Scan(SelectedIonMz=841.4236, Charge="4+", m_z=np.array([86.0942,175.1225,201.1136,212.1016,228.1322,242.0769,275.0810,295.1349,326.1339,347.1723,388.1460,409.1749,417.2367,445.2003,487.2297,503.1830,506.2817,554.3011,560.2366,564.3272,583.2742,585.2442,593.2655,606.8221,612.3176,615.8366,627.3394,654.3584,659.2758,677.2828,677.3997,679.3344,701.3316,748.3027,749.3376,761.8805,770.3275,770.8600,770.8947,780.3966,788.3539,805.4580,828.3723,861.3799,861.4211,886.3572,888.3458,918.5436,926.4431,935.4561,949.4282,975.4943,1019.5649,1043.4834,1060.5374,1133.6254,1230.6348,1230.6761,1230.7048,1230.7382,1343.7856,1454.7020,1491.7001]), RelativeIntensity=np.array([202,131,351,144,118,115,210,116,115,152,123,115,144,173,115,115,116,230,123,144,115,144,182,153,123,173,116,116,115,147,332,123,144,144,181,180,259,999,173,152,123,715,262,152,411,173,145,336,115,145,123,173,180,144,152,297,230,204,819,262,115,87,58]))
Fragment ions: 417.2367 [y3] | 677.3997 [y5] | 805.4580 [y6] | 918.5436 [y7] | 1019.5649 [y8] | 1133.6254 [y9] | 1230.6761 [y10] | 615.8366 [y10++] | 1343.7856 [y11] | 748.3027 [b7] | 861.3799 [b8] | 86.0942 [L/I immonium]
Peptide call: AISC[Carbamidomethyl]MGQIIC[Carbamidomethyl]NLGDNLGSDLPNTLQIFLER
Confidence: 0.90
Alternative assignments: n/a
Mods: carbamidomethylation on C4 and carbamidomethylation on C10 | Formula: C143H236N40O47S3 | Error: +5.5 ppm | Intensity explained: 24% | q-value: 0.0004 | Source protein: Cullin-associated NEDD8-dissociated protein 1 (CAND1, Q86VP6) | Protein positions: 589-618 | Taxon: Homo sapiens | Precursor neutral mass: 3361.665 Da | Stretches of unproven order: A1-Q7, I9-D19, I26-F27, L28-R30

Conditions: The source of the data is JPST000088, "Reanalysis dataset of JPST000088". The sample was prepared from Homo sapiens. Proteins were cut into peptides with trypsin. The mass spectrometer used for acquisition was TripleTOF 5600.